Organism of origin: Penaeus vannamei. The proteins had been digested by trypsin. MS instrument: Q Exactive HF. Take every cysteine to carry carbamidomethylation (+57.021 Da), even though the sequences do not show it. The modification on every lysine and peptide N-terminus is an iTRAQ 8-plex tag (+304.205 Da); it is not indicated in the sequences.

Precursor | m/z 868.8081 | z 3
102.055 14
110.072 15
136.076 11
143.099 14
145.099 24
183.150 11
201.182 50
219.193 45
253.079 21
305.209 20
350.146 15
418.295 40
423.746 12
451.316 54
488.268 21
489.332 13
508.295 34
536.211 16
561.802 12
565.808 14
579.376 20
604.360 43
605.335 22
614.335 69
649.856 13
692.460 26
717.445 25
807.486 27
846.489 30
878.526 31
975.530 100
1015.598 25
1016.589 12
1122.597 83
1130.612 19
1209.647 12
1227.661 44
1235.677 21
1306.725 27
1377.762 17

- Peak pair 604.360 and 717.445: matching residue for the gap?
  The residue matching the gap of 113.085 is leucine or isoleucine (L/I), residue mass 113.084.

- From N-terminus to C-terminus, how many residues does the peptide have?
  18 residues in total.

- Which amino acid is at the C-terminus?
  K, that is, lysine.

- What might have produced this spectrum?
  LADLEEFIAAPN[Deamidated]HADIQK
Confidence: confident, 99%

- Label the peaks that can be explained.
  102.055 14 imm. E
110.072 15 imm. H
136.076 11 n/a
143.099 14 n/a
145.099 24 n/a
183.150 11 n/a
201.182 50 n/a
219.193 45 n/a
253.079 21 n/a
305.209 20 n/a
350.146 15 internal PN[Deamidated]H
418.295 40 b1
423.746 12 n/a
451.316 54 y1
488.268 21 n/a
489.332 13 b2
508.295 34 y6 2+
536.211 16 internal PN[Deamidated]HAD
561.802 12 n/a
565.808 14 y7 2+
579.376 20 y2
604.360 43 b3
605.335 22 y8-H2O 2+
614.335 69 y8 2+
649.856 13 y9 2+
692.460 26 y3
717.445 25 b4
807.486 27 y4
846.489 30 b5
878.526 31 y5
975.530 100 b6
1015.598 25 n/a
1016.589 12 n/a
1122.597 83 b7
1130.612 19 y7
1209.647 12 y8-H2O
1227.661 44 y8
1235.677 21 b8
1306.725 27 b9
1377.762 17 b10

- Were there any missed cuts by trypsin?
  Missed cleavages: none.

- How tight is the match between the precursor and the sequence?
  By calculation the m/z is 868.8092, which means an error of -1.2 ppm.

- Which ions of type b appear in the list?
  b1, b2, b3, b4, b5, b6, b7, b8, b9 and b10.

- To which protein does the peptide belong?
  Clathrin heavy chain (A0A1B1LJC9), residues 1190 to 1207; it is shared, with other genes numbering 1.